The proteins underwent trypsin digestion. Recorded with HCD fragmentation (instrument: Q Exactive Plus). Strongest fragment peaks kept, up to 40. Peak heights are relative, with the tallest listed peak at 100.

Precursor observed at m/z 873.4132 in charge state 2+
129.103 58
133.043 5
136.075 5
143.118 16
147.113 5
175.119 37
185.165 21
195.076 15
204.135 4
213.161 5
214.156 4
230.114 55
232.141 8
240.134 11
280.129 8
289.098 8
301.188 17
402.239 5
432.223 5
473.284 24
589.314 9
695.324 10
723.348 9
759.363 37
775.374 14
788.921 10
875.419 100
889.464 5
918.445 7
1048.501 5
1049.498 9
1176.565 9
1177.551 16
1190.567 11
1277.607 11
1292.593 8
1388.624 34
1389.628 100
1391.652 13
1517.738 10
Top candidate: TQKPDQC(cam)LGEWIDR 0.99
Theoretical neutral mass: 1744.8203 Da | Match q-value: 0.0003
Ion assignments: 133.043 imm(C(cam)) | 175.119 y1 | 230.114 b2 | 589.314 y4 | 775.374 y6 | 1048.501 y8 | 1176.565 y9 | 1388.624 y11